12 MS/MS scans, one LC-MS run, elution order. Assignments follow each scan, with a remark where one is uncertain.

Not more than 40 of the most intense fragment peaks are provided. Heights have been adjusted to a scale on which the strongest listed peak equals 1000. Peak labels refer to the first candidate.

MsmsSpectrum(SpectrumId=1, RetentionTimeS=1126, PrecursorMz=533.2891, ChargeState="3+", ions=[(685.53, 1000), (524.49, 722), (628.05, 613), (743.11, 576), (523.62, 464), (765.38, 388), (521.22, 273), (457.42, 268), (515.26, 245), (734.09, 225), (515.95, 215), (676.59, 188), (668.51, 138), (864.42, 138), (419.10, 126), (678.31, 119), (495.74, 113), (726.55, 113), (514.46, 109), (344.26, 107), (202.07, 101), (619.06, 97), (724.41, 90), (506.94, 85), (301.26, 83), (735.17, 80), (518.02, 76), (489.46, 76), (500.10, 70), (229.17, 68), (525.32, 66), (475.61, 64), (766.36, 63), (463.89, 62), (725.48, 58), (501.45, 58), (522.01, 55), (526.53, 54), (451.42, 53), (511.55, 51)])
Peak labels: 506.94 (y9(2+)), 628.05 (y11(2+) +NK), 419.10 (y11(3+)), 743.11 (y13(2+) +DN(deam)), 495.74 (y13(3+)), 229.17 (b2 +ID), 344.26 (b3 +N(deam)), 726.55 (b13(2+)), 619.06 (y11-18(2+)), 676.59 (y12-18(2+)), 734.09 (y13-18(2+)), 457.42 (b8(2+) or y12(3+)), 685.53 (y12(2+) or y6)
Interpretation: IDN(deam)NKLTISGKHEK (35%); or IDNN(deam)KLTISGKHEK (5%)
The site of the modification is ambiguous.

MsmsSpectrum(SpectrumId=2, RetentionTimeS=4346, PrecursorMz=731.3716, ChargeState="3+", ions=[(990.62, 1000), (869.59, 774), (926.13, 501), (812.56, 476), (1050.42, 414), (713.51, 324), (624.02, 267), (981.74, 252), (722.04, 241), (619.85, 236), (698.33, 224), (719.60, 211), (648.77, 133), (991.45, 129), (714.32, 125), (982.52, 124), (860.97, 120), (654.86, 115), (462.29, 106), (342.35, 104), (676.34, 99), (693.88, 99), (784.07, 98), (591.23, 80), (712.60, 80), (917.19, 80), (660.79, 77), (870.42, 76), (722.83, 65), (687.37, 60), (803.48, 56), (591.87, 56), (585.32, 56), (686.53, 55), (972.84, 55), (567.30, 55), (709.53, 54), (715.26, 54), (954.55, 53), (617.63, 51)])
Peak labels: 686.53 (y6), 591.23 (y10(2+)), 619.85 (y11(2+) +G), 784.07 (y14(2+) +TNI), 812.56 (y15(2+) +G), 869.59 (y16(2+) +N), 926.13 (y17(2+) +I), 990.62 (y18(2+) +E), 660.79 (y18(3+)), 693.88 (y19(3+) +V), 342.35 (b3 +IVE), 954.55 (b9), 803.48 (y15-18(2+)), 917.19 (y17-18(2+)), 709.53 (b7-18), 676.34 (y12(2+) or b13-18(2+))
Interpretation: IVEINGTNIGN(deam)ENHQQVVGR (25%); or IVEINGTNIGNEN(deam)HQQVVGR (20%); or IVEINGTNIGNENHQ(deam)QVVGR (20%); or IVEINGTNIGNENHQQ(deam)VVGR (20%)
The site of the modification is ambiguous.

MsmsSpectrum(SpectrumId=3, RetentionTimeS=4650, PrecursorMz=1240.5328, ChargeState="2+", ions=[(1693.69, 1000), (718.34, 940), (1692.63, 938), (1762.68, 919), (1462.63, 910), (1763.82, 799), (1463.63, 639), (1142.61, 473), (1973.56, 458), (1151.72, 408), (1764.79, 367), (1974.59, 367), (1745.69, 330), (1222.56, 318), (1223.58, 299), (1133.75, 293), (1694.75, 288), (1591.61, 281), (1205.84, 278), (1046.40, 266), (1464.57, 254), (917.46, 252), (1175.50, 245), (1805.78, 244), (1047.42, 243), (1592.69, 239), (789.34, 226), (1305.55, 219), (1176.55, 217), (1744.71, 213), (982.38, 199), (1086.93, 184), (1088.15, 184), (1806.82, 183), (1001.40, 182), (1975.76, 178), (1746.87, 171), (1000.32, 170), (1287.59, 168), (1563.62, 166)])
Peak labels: 718.34 (y6), 789.34 (y7 +A), 917.46 (y8 +K), 1046.40 (y9 +E), 1175.50 (y10 +E), 1462.63 (y13 +GTE), 1591.61 (y14 +E), 1692.63 (y15 +T), 1805.78 (y16 +L), 1305.55 (b13), 1563.62 (b15 +EE), 1762.68 (b17 +KA), 1086.93 (b21(2+)), 1151.72 (b22(2+) +E), 1000.32 (b10-18), 1001.40 (b10-17), 1744.71 (b17-18), 1745.69 (b17-17), 1287.59 (b13-18 or y11-17), 1463.63 (y13 isotope), 1592.69 (y14 isotope), 1693.69 (y15 isotope), 1746.87 (b17-17 isotope), 1763.82 (b17 isotope), 1806.82 (y16 isotope)
Interpretation: TTN(deam)GDNALTEGTEEEKAPIAEEC(cam) (80%); or TTNGDN(deam)ALTEGTEEEKAPIAEEC(cam) (15%)
The site of the modification is ambiguous.

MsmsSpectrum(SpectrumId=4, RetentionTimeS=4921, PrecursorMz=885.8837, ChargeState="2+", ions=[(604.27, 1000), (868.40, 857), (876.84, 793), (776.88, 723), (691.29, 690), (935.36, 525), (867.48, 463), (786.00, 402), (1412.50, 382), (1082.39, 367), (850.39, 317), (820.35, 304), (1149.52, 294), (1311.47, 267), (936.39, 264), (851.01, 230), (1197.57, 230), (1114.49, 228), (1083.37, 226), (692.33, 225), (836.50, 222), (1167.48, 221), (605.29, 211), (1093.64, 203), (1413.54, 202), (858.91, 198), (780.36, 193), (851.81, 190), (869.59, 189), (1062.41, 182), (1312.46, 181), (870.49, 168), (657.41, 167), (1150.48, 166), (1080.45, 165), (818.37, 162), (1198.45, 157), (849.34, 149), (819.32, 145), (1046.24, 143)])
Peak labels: 604.27 (y4), 691.29 (y5 +S), 820.35 (y6 +E), 935.36 (y7 +D), 1082.39 (y8 +F), 1197.57 (y9 +D), 1311.47 (y10 +N), 1412.50 (y11 +T), 786.00 (y13(2+) +SA), 1080.45 (b10), 1167.48 (b11 +S), 818.37 (b8-18), 1062.41 (b10-18), 1149.52 (b11-18), 836.50 (y14(2+) or b8), 876.84 (precursor-18(2+)), 605.29 (y4 isotope), 692.33 (y5 isotope), 936.39 (y7 isotope), 1083.37 (y8 isotope), 1150.48 (b11-18 isotope), 1198.45 (y9 isotope), 1312.46 (y10 isotope), 1413.54 (y11 isotope)
Interpretation: VTSATNDFDESPWC(pam)K (70%)

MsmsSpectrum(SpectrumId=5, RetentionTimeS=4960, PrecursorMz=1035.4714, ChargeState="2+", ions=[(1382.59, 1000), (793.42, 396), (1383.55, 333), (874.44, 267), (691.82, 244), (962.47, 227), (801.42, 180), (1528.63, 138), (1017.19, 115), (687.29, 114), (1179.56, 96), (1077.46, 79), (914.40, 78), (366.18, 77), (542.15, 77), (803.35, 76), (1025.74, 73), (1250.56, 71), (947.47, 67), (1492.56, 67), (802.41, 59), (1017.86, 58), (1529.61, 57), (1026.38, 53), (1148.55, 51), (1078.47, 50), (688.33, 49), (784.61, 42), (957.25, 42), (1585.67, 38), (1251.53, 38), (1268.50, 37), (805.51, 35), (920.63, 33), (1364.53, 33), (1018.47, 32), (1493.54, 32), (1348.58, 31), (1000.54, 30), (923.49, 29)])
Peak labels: 687.29 (y6), 801.42 (y7 +N), 914.40 (y8 +I), 1077.46 (y9 +Y), 1148.55 (y10 +A), 1268.50 (b11), 1382.59 (b12 +N), 803.35 (b7-17), 1250.56 (b11-18), 1364.53 (b12-18), 688.33 (y6 isotope), 802.41 (y7 isotope), 1078.47 (y9 isotope), 1383.55 (b12 isotope)
Interpretation: QIDESSC(cam)TAYINPNELSK picked at isotope +1 (70%); or QIDESSC(cam)TAYINPN(deam)ELSK (15%)
Either deamidation, or the instrument picked a heavier isotope.

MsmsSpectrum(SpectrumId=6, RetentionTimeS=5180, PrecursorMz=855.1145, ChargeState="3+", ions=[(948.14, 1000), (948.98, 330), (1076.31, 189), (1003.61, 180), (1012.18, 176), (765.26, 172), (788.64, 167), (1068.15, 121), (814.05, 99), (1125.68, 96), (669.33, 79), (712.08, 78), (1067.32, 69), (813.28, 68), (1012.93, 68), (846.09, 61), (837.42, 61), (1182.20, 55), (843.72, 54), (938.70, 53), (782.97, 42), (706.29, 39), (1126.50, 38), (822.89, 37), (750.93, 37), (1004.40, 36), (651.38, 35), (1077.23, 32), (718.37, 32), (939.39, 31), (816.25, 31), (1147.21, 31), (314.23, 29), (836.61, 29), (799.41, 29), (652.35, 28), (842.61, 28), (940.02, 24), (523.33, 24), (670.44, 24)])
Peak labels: 799.41 (y7), 813.28 (y16(2+)), 948.14 (y19(2+) +PTA), 1012.18 (y20(2+) +Q), 1076.31 (y21(2+) +Q), 1125.68 (y22(2+) +V), 1182.20 (y23(2+) +I), 788.64 (y23(3+)), 314.23 (b3 +TVI), 669.33 (b6 +VQQ), 523.33 (b5-18), 651.38 (b6-18), 670.44 (b6 isotope)
Interpretation: TVIVQQPTAGGTGNPLMVSTIEGHR (90%)
Modifications: none; Share of listed intensity explained: 52%; Bonds covered: 7 of 24; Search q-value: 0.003; Stretches of unproven order: T1-V2, P7-A9, G10-V18, S19-R25

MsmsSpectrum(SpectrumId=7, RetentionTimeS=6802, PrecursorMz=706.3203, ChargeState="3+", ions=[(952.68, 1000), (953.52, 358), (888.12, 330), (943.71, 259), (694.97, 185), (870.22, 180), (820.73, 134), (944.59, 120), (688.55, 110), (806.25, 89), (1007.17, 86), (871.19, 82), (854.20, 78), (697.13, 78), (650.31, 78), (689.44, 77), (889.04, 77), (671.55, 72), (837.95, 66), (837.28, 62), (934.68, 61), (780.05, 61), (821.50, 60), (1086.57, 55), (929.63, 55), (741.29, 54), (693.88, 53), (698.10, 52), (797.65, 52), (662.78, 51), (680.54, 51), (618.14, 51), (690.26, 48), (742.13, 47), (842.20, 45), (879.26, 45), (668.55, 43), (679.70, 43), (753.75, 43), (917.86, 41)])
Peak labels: 780.05 (y13(2+)), 888.12 (y15(2+) +TD), 952.68 (y16(2+) +E)
Interpretation: NVETDEPFNFVVDPDN(deam)HK (30%); or NVETDEPFN(deam)FVVDPDNHK (25%)
The site of the modification is ambiguous.

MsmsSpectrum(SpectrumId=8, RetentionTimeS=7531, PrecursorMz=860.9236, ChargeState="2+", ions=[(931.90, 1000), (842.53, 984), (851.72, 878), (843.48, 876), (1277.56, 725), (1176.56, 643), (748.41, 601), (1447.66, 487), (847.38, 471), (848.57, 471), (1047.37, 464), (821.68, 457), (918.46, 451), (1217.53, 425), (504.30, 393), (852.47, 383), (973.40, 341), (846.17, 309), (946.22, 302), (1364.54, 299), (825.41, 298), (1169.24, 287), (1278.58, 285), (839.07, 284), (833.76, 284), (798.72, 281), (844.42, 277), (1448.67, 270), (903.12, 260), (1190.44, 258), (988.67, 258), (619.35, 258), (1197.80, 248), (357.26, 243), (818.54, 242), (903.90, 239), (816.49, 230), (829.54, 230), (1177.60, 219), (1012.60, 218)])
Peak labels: no ion series assigned
Interpretation: unknown

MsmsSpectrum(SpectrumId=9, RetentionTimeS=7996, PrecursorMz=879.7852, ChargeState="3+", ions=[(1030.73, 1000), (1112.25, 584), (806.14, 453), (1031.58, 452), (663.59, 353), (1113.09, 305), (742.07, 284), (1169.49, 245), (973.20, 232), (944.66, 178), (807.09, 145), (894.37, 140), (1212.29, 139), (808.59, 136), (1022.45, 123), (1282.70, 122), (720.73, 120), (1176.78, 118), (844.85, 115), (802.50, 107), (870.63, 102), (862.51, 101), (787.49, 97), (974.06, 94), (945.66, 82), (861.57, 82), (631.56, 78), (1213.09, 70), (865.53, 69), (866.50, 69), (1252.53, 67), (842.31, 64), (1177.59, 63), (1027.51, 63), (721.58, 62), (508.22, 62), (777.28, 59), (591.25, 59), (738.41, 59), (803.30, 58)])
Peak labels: 663.59 (y12(2+)), 720.73 (y13(2+) +D), 777.28 (y14(2+) +L), 806.14 (y15(2+) +G), 944.66 (y17(2+) +NY), 973.20 (y18(2+) +G), 1030.73 (y19(2+) +N(deam)), 1112.25 (y20(2+) +Y), 742.07 (y20(3+)), 1176.78 (y21(2+) +E), 1212.29 (y22(2+) +A), 808.59 (y22(3+)), 842.31 (y23(3+) +T), 1027.51 (b9), 894.37 (b17-18(2+)), 1169.49 (a11)
Interpretation: ITAEYN(deam)GNYGLDPALVLRPLM(ox)SGR (80%)

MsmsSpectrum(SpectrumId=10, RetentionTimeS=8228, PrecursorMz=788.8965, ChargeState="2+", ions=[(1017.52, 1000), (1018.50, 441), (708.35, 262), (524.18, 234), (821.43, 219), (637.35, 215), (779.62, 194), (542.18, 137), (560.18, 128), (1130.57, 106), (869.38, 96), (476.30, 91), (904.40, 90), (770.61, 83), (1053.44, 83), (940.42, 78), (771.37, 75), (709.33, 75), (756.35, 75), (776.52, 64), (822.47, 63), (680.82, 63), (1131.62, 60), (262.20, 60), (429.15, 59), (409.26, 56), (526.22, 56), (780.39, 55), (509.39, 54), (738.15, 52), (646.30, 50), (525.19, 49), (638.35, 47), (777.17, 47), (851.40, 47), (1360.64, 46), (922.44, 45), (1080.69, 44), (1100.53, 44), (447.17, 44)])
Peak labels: 409.26 (y3 +SFR), 524.18 (y4 +D), 637.35 (y5 +I), 708.35 (y6 +A), 821.43 (y7 +L), 1017.52 (y9 +PV), 509.39 (y9(2+)), 1130.57 (y10 +L), 1360.64 (y12 +N(deam)D), 680.82 (y12(2+)), 447.17 (b4), 560.18 (b5 +L), 756.35 (b7 +PV), 869.38 (b8 +L), 940.42 (b9 +A), 1053.44 (b10 +I), 429.15 (b4-18), 542.18 (b5-18), 738.15 (b7-18), 851.40 (b8-18), 922.44 (b9-18), 779.62 (precursor-18(2+)), 525.19 (y4 isotope), 638.35 (y5 isotope), 709.33 (y6 isotope), 822.47 (y7 isotope), 1018.50 (y9 isotope), 1131.62 (y10 isotope)
Interpretation: SEN(deam)DLPVLAIDSFR (95%)
Modifications: deamidation on N3; Share of listed intensity explained: 84%; Bonds covered: 8 of 13; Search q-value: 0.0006; Stretches of unproven order: S1-E2, N3-D4, P6-V7, S12-R14

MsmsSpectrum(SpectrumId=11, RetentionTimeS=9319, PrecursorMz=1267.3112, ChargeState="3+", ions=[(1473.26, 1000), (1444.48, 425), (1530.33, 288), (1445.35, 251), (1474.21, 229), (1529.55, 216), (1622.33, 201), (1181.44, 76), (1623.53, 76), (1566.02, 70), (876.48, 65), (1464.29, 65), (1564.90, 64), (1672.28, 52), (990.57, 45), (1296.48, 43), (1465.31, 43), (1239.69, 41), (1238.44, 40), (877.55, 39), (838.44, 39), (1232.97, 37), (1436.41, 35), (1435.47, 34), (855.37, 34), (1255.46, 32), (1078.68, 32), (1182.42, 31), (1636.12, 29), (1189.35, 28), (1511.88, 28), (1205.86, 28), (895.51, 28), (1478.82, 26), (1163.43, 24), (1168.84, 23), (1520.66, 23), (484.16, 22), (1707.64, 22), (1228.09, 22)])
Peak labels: 876.48 (y8), 990.57 (y9 +N), 1238.44 (y22(2+)), 1444.48 (y26(2+)), 1473.26 (y27(2+) +G), 1529.55 (y28(2+) +L), 1622.33 (y30(2+) +NA), 1707.64 (y32(2+) +AV), 855.37 (b9), 1636.12 (b31(2+)), 1464.29 (y27-18(2+)), 838.44 (b9-17), 877.55 (y8 isotope)
Interpretation: LASDAVNALGPSLDDN(deam)EQAQELEDILSNPHIGALLR (40%); or LASDAVNALGPSLDDNEQAQ(deam)ELEDILSNPHIGALLR (20%); or LASDAVNALGPSLDDNEQ(deam)AQELEDILSNPHIGALLR (15%); or LASDAVNALGPSLDDNEQAQELEDILSN(deam)PHIGALLR (10%)
The site of the modification is ambiguous.

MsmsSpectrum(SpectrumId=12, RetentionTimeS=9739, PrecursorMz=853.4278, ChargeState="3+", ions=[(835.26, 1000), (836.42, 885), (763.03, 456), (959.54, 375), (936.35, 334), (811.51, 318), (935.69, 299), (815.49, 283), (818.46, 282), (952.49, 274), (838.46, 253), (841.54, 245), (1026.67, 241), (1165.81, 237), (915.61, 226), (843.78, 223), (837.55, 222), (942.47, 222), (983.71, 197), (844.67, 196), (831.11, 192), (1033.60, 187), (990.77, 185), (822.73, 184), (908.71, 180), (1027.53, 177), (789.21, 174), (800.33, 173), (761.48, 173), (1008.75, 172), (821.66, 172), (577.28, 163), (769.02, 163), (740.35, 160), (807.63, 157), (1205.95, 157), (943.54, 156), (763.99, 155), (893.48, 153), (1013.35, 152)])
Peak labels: 577.28 (y5), 811.51 (y7 +SF), 942.47 (y8 +M), 1013.35 (y9 +A), 763.03 (y14(2+)), 915.61 (y17(2+) +SAF), 815.49 (b8), 1033.60 (b10 +AF), 1026.67 (b20(2+)), 908.71 (b18-18(2+)), 943.54 (y8 isotope)
Interpretation: TVVSDLLSAFPGIDEAMSFAEVMK picked at isotope +1 (90%)
Modifications: none; Share of listed intensity explained: 25%; Bonds covered: 8 of 23; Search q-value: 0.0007; Stretches of unproven order: T1-L7, A9-F10, P11-E15, S18-F19, E21-K24

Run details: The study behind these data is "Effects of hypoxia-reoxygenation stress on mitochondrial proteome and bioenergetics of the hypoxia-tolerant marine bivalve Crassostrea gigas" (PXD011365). Sample source (organism): Magallana gigas. The sample: material: gill mitochondria; extract: phosphoprotein-enriched mitochondrial proteins. The digest was prepared with trypsin. Fragmentation was done with CID. Fragments were measured at unit resolution, so match them within 0.5 m/z.